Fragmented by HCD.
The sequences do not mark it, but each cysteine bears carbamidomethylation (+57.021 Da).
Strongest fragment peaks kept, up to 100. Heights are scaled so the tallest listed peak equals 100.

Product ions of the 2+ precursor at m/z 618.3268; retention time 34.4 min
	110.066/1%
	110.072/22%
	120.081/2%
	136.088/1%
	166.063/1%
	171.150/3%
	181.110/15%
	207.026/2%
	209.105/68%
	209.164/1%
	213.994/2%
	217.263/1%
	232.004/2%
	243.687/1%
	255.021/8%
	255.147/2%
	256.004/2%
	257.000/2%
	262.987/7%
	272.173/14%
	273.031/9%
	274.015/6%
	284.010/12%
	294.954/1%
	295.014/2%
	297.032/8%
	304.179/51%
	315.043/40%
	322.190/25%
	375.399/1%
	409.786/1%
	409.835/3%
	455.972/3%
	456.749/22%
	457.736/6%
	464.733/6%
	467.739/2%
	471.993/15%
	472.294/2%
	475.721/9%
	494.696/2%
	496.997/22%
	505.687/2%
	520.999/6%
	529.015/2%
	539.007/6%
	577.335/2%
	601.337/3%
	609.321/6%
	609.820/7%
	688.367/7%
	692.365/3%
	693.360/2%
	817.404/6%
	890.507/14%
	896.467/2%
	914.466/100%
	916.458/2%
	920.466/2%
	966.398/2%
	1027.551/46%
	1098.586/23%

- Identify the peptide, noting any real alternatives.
  HALPESESLPR, confident

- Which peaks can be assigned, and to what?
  {"272.173": "y2", "472.294": "y4", "601.337": "y5", "688.367": "y6", "817.404": "y7", "914.466": "y8", "457.736": "y8 2+", "1027.551": "y9", "1098.586": "y10", "209.105": "b2", "322.190": "b3", "255.147": "y2-NH3", "304.179": "b3-H2O", "181.110": "a2", "609.321": "prec-H2O 2+", "609.820": "prec-NH3 2+", "110.072": "imm H"}

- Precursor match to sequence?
  We calculate m/z 618.3226, so the error is +6.8 ppm.

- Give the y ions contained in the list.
  y2, y4, y5, y6, y7, y8, y9 and y10.